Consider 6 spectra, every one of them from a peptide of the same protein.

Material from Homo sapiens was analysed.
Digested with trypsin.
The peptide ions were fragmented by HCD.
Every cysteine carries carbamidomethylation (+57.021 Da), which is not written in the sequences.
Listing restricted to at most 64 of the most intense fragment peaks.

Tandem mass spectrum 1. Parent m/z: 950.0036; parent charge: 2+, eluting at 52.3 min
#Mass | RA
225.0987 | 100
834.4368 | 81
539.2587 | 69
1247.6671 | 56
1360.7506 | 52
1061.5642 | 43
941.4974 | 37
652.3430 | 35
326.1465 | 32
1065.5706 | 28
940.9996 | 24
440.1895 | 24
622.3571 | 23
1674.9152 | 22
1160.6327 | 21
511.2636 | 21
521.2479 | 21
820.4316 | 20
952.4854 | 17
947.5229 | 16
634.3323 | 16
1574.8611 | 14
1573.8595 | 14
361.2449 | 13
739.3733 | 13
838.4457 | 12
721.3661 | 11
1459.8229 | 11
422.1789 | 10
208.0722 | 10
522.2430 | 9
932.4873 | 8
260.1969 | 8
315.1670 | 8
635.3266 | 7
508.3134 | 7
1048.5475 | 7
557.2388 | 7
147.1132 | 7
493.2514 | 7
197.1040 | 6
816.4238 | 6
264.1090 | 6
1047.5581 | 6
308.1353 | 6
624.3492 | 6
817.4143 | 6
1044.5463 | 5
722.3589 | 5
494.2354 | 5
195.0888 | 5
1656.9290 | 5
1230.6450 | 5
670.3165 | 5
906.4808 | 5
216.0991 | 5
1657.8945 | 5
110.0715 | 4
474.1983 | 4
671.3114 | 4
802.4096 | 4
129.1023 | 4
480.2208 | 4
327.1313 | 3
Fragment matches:
147.1132 → y1
260.1969 → y2
361.2449 → y3
508.3134 → y4
622.3571 → y5
834.4368 → y7
947.5229 → y8
1061.5642 → y9
1160.6327 → y10
1247.6671 → y11
1360.7506 → y12
1459.8229 → y13
1573.8595 → y14
1674.9152 → y15
906.4808 → y16++
225.0987 → b2
326.1465 → b3
440.1895 → b4
539.2587 → b5
652.3430 → b6
739.3733 → b7
838.4457 → b8
952.4854 → b9
1065.5706 → b10
129.1023 → y1-H2O
816.4238 → y7-H2O
817.4143 → y7-NH3
1044.5463 → y9-NH3
1230.6450 → y11-NH3
1657.8945 → y15-NH3
308.1353 → b3-H2O
422.1789 → b4-H2O
521.2479 → b5-H2O
634.3323 → b6-H2O
721.3661 → b7-H2O
820.4316 → b8-H2O
1047.5581 → b10-H2O
1048.5475 → b10-NH3
197.1040 → a2
511.2636 → a5
624.3492 → a6
940.9996 → parent-H2O++
941.4974 → parent-NH3++
216.0991 → internal TN
315.1670 → internal TNV
327.1313 → internal PDN
474.1983 → internal PDNF
110.0715 → immonium H
1574.8611 → y14 isotope
Assignment: SHTNVLSVNLPDNFTLK
Reliability: 99%

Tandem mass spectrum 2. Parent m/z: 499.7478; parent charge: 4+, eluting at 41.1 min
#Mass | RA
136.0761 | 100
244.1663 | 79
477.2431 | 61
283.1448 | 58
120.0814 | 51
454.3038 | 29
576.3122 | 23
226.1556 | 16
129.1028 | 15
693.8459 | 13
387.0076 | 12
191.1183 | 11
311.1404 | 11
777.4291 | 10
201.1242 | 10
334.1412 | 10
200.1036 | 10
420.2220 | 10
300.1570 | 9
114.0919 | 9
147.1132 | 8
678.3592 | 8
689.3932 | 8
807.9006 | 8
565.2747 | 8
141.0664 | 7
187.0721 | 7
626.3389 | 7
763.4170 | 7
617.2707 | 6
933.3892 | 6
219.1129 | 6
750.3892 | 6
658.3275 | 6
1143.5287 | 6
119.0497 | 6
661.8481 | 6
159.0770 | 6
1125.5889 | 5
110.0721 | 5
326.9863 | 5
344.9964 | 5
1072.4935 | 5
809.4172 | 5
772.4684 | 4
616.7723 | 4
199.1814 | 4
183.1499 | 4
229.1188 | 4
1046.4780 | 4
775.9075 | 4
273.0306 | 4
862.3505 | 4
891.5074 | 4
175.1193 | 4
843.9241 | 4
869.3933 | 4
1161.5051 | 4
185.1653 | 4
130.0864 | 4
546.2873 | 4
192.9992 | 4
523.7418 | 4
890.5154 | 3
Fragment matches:
147.1132 → y1
244.1663 → y2
454.3038 → y4
763.4170 → y7
891.5074 → y8
658.3275 → y11++
693.8459 → y12++
750.3892 → y13++
807.9006 → y14++
311.1404 → b2
129.1028 → y1-H2O
130.0864 → y1-NH3
226.1556 → y2-H2O
661.8481 → y12-CH4SO++
775.9075 → y14-CH4SO++
283.1448 → a2
159.0770 → internal AD-CO
187.0721 → internal AD
191.1183 → internal FA-CO
201.1242 → internal DL-CO
219.1129 → internal FA
229.1188 → internal DL
300.1570 → internal ADL
334.1412 → internal FAD
110.0721 → immonium H
120.0814 → immonium F
136.0761 → immonium Y
Assignment: YFADLAM(ox)NYKHGDPIPK
Reliability: 99%

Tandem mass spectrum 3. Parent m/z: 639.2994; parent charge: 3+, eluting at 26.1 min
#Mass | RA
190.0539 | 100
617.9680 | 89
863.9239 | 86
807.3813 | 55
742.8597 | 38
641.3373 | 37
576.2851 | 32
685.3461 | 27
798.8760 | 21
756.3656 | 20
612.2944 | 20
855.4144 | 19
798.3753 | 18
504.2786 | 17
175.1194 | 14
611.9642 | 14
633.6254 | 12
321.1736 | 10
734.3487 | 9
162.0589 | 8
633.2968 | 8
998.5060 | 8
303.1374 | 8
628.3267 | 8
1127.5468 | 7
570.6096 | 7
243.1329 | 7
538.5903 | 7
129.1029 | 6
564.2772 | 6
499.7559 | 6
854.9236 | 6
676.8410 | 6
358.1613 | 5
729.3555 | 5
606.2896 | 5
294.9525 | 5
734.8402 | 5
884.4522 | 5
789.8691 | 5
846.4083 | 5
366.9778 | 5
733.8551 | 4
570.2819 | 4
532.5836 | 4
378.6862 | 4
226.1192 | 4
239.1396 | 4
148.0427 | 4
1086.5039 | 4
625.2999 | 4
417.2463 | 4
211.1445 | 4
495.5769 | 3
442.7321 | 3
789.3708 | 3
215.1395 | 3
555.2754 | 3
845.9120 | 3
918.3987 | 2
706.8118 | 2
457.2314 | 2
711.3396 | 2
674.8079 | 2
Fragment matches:
175.1194 → y1
417.2463 → y3
504.2786 → y4
641.3373 → y5
321.1736 → y5++
756.3656 → y6
378.6862 → y6++
884.4522 → y7
442.7321 → y7++
998.5060 → y8
499.7559 → y8++
1127.5468 → y9
564.2772 → y9++
628.3267 → y10++
685.3461 → y11++
742.8597 → y12++
495.5769 → y12+++
807.3813 → y13++
538.5903 → y13+++
863.9239 → y14++
576.2851 → y14+++
190.0539 → b1
303.1374 → b2
706.8118 → b11++
555.2754 → y9-H2O++
733.8551 → y12-H2O++
734.3487 → y12-NH3++
798.3753 → y13-H2O++
854.9236 → y14-H2O++
855.4144 → y14-NH3++
239.1396 → b2-CH4SO
162.0589 → a1
617.9680 → parent-CH4SO+++
633.2968 → parent-H2O+++
633.6254 → parent-NH3+++
215.1395 → internal IE-CO
243.1329 → internal IE
358.1613 → internal IED
798.8760 → y13-H2O++ isotope
Assignment: (ac)-M(ox)IEDNKENKDHSLER
Reliability: 99%

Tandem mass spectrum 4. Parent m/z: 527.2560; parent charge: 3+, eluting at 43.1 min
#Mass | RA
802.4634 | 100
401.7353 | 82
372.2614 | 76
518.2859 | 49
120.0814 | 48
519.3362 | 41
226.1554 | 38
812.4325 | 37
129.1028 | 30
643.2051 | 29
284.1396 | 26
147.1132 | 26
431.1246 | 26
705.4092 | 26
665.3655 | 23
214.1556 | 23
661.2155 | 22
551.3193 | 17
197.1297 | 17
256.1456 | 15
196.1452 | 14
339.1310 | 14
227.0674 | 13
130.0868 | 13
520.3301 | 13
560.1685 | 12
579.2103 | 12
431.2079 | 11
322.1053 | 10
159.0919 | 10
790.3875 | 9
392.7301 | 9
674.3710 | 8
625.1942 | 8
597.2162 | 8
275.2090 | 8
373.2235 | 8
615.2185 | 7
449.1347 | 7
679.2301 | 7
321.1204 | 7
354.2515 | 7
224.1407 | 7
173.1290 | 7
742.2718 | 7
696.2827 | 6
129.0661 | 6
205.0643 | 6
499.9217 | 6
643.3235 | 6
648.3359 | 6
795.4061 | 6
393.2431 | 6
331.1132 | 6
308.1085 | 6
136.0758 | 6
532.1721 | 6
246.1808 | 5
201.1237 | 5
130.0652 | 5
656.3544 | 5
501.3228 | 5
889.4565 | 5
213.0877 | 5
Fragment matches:
147.1132 → y1
275.2090 → y2
372.2614 → y3
705.4092 → y5
802.4634 → y6
401.7353 → y6++
449.1347 → b4
679.2301 → b6
129.1028 → y1-H2O
130.0868 → y1-NH3
354.2515 → y3-H2O
501.3228 → y4-H2O
227.0674 → b2-H2O
431.1246 → b4-H2O
560.1685 → b5-H2O
661.2155 → b6-H2O
173.1290 → internal TV-CO
197.1297 → internal VP
201.1237 → internal TV
205.0643 → internal GM(ox)
226.1554 → internal PK
256.1456 → internal PW-CO
284.1396 → internal PW
373.2235 → internal FPK
431.2079 → internal PWF
656.3544 → internal PWFPK
120.0814 → immonium F
159.0919 → immonium W
Assignment: EDGM(ox)ETVPWFPKK
Reliability: 99%

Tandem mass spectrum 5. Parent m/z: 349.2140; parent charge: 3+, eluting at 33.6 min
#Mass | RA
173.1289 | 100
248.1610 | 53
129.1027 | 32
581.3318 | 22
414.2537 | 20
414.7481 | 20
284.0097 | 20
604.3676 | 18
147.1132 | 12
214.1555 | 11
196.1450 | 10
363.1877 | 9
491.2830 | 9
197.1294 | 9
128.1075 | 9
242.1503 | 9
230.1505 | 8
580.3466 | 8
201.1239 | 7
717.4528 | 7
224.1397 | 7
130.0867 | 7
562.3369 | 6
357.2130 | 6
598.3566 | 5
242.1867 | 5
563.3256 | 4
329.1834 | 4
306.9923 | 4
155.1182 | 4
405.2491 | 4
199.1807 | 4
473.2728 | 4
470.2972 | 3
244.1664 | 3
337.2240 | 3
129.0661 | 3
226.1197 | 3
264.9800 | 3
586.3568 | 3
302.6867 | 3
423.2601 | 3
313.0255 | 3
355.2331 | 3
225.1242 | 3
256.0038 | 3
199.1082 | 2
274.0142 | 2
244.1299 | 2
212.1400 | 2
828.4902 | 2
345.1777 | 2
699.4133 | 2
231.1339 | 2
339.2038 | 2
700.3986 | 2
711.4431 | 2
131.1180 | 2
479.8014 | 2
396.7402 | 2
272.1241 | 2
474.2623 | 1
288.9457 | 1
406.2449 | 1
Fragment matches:
147.1132 → y1
248.1610 → y2
363.1877 → y3
491.2830 → y4
604.3676 → y5
302.6867 → y5++
717.4528 → y6
423.2601 → y7++
479.8014 → y8++
201.1239 → b2
329.1834 → b3
129.1027 → y1-H2O
130.0867 → y1-NH3
230.1505 → y2-H2O
231.1339 → y2-NH3
345.1777 → y3-H2O
473.2728 → y4-H2O
586.3568 → y5-H2O
828.4902 → y7-NH3
414.2537 → y7-H2O++
414.7481 → y7-NH3++
173.1289 → a2
214.1555 → internal IQ-CO
242.1503 → internal IQ
242.1867 → internal LK
244.1299 → internal KD
355.2331 → internal IQI
357.2130 → internal LKD
470.2972 → internal ILKD
Assignment: SIQILKDTK
Reliability: 99%

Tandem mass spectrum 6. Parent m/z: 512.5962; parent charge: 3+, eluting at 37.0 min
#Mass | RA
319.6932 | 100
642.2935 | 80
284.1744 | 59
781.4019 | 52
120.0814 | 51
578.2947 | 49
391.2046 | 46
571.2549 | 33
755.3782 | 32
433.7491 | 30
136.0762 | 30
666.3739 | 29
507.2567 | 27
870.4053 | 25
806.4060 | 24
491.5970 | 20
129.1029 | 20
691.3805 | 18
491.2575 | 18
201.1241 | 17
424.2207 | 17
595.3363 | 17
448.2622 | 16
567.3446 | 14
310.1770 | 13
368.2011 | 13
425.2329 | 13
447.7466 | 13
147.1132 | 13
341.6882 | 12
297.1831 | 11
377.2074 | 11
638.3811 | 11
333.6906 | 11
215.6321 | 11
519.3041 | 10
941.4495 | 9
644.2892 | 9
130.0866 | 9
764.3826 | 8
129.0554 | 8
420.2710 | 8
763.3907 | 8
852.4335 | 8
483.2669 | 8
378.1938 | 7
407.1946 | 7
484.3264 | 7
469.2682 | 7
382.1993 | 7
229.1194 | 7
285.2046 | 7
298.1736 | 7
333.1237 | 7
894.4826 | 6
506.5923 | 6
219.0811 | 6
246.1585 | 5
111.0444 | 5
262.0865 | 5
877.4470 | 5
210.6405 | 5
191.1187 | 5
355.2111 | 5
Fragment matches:
147.1132 → y1
310.1770 → y2
424.2207 → y3
571.2549 → y4
642.2935 → y5
755.3782 → y6
378.1938 → y6++
870.4053 → y7
941.4495 → y8
285.2046 → b2
595.3363 → b4
298.1736 → b4++
666.3739 → b5
333.6906 → b5++
781.4019 → b6
391.2046 → b6++
894.4826 → b7
447.7466 → b7++
483.2669 → b8++
129.1029 → y1-H2O
130.0866 → y1-NH3
407.1946 → y3-NH3
507.2567 → y4-CH4SO
578.2947 → y5-CH4SO
691.3805 → y6-CH4SO
806.4060 → y7-CH4SO
877.4470 → y8-CH4SO
215.6321 → b3-H2O++
763.3907 → b6-H2O
382.1993 → b6-H2O++
420.2710 → a3
567.3446 → a4
638.3811 → a5
506.5923 → parent-H2O+++
201.1241 → internal DL-CO
219.0811 → internal AM(ox)
229.1194 → internal DL
262.0865 → internal M(ox)N
333.1237 → internal AM(ox)N
120.0814 → immonium F
136.0762 → immonium Y
Assignment: RKYFADLAM(ox)NYK
Reliability: 99%

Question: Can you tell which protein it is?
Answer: Tryptophan 5-hydroxylase 1 (TPH1, P17752).

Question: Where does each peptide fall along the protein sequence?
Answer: MIEDNKENKDHSLER (1-15), SHTNVLSVNLPDNFTLK (82-98), EDGMETVPWFPKK (99-111), RKYFADLAMNYK (145-156), YFADLAMNYKHGDPIPK (147-163), SIQILKDTK (407-415).

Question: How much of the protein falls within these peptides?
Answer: The sequence coverage is 73 of 444 residues, equal to 16%.